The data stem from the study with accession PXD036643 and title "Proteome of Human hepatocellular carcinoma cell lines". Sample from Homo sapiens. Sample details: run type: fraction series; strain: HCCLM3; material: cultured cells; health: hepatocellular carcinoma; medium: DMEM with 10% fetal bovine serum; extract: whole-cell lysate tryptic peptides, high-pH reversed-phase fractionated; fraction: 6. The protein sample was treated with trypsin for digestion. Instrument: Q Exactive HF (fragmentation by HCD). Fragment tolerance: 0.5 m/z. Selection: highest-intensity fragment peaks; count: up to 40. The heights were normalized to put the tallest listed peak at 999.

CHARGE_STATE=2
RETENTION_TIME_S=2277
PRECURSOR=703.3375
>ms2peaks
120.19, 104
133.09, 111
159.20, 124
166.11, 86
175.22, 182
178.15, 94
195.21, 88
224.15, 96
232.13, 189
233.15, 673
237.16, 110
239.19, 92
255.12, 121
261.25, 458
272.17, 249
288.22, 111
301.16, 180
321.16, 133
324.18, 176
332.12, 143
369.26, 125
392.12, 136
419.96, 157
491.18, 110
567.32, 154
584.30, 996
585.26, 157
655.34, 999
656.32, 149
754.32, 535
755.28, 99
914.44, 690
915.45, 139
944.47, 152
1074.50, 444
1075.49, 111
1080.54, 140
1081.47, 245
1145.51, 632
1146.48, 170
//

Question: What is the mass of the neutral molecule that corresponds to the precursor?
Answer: 1404.660 Da, the result of (m/z minus 1.00728) times 2.

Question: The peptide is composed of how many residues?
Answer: 12 residues long.

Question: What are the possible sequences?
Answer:
#1 FLAC[+57.0215]C[+57.0215]VAPTNPR, probability 0.99

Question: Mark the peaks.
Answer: {"175.22": "y1", "233.15": "a2", "255.12": "y2-NH3", "261.25": "b2", "272.17": "y2", "332.12": "b3", "567.32": "y5-NH3", "584.30": "y5", "585.26": "y5 iso1", "655.34": "y6", "656.32": "y6 iso1", "754.32": "y7", "755.28": "y7 iso1", "914.44": "y8", "915.45": "y8 iso1", "1074.50": "y9", "1075.49": "y9 iso1", "1145.51": "y10", "1146.48": "y10 iso1"}

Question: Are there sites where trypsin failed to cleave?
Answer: It has none.